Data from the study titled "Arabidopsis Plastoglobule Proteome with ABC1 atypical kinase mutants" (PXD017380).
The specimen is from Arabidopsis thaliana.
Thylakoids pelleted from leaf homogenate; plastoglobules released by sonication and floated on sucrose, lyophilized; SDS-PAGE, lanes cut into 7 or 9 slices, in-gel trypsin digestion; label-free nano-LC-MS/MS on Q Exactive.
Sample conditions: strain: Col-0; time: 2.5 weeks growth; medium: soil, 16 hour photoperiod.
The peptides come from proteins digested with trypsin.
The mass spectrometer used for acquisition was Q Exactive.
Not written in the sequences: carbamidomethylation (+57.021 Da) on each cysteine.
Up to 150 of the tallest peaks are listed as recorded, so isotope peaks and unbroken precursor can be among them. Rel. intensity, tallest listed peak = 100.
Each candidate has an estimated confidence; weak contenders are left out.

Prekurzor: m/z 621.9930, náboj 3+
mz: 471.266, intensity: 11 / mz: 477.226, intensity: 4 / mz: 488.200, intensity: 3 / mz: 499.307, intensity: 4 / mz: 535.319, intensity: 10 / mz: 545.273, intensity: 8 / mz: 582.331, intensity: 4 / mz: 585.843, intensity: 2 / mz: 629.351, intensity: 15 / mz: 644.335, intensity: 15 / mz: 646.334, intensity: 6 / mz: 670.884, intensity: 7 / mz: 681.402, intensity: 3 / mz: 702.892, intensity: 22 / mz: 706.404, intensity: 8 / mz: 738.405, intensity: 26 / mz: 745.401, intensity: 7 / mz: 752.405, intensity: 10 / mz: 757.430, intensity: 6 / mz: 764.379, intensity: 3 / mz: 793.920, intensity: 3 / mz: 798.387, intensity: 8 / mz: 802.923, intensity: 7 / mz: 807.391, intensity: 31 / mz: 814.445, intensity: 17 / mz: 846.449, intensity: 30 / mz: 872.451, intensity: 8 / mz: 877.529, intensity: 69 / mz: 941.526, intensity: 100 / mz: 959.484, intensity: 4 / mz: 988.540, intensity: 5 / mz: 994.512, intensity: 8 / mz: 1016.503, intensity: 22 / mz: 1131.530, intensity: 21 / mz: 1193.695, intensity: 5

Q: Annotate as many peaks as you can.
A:
y8++ 471.266
y4+ 499.307
y9++ 535.319
y10++ 585.843
y11++ 629.351
y5+ 646.334
y12-CH4SO++ 670.884
y6-CH4SO+ 681.402
y12++ 702.892
y13-CH4SO++ 706.404
y13++ 738.405
y6+ 745.401
y14-H2O++ 793.920
y14++ 802.923
y15-CH4SO++ 814.445
y15++ 846.449
y8-CH4SO+ 877.529
y8+ 941.526
y11-CH4SO+ 1193.695

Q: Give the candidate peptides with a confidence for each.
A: TASEAFSTKPVVM(ox)INPR (confidence 0.99)

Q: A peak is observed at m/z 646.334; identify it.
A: The peak at m/z 646.334 is y5+: the last 5 residues (MINPR), charge 1+.